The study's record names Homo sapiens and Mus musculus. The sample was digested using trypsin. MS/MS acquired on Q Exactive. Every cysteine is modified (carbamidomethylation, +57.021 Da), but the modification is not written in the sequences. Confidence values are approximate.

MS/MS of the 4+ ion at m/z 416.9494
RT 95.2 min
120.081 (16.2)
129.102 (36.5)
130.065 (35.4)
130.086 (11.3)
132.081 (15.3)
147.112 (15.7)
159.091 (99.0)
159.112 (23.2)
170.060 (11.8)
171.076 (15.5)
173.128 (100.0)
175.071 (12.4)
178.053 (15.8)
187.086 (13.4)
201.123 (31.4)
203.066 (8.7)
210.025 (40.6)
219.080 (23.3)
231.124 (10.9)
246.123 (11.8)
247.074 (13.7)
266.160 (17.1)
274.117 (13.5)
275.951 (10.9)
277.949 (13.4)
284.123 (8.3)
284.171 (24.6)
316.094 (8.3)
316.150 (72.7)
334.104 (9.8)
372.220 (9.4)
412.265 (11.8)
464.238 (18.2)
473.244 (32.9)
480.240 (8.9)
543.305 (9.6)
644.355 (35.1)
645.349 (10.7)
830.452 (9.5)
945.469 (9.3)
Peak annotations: 147.112 y1, 284.171 y2, 412.265 y3, 543.305 y4, 644.355 y5, 830.452 y7, 945.469 y8, 473.244 y8(2+), 201.123 b2, 316.150 b3, 129.102 y1-18, 130.086 y1-17, 266.160 y2-18, 464.238 y8-18(2+), 173.128 a2, 175.071 int(DS-28), 203.066 int(DS), 219.080 int(MS), 246.123 int(SW-28), 247.074 int(DM), 274.117 int(SW), 316.094 int(DMS-18), 334.104 int(DMS), 159.091 imm W
Match: SIDMSWDSVTMKHK - 99%
PTMs: none; Molecular formula: C71H113N19O23S2; Error: -0.8 ppm; Matched intensity: 71%; Measured neutral mass: 1663.768 Da; Order not shown by the fragments: S1-I2, M4-W6, S8-V9